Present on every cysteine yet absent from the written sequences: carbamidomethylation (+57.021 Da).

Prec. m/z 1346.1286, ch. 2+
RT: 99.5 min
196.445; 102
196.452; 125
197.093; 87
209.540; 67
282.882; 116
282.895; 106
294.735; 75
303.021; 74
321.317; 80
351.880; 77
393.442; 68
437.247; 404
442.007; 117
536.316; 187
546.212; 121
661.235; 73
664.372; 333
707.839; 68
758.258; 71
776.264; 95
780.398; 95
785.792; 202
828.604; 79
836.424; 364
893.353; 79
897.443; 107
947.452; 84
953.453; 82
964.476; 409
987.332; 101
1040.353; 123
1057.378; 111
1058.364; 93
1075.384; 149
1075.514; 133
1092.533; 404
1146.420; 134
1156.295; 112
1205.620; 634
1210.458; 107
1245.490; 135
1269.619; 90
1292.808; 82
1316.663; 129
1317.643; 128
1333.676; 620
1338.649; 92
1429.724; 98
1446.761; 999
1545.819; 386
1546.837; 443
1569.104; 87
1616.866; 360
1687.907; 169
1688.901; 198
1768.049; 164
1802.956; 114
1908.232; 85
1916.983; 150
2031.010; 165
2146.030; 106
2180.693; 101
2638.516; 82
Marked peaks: 437.247 = y3 | 536.316 = y4 | 664.372 = y5 | 836.424 = y7 | 964.476 = y8 | 1092.533 = y9 | 1205.620 = y10 | 1333.676 = y11 | 1446.761 = y12 | 1545.819 = y13 | 1616.866 = y14 | 1687.907 = y15 | 2031.010 = y19 | 2146.030 = y20 | 546.212 = b6 | 661.235 = b7 | 776.264 = b8 | 1075.384 = b12 | 1146.420 = b13 | 1245.490 = b14 | 947.452 = y8-NH3 | 1075.514 = y9-NH3 | 1429.724 = y12-NH3 | 758.258 = b8-H2O | 987.332 = b11-NH3 | 1057.378 = b12-H2O | 1058.364 = b12-NH3 | 1688.901 = y15 M+1
Suggested sequence: TGSDNADN[Deamidated]GGNAAVLQLQQGDQVYVR
Match confidence: 95%
Modifications: deamidation on N8
Formula: C110H175N35O44
Calculated monoisotopic mass: 2690.2532 Da
Precursor error: -3.9 ppm
Observed mass: 2690.243 Da
Order not shown by the fragments: T1-A6, G9-N11, G20-D21, Y24-R26

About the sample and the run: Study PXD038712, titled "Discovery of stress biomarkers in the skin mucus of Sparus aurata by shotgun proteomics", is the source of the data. The sample was prepared from Sparus aurata. Sample details: material: skin mucus; treatment: repeated net-handling. The peptides come from proteins digested with trypsin. Instrument = Q Exactive.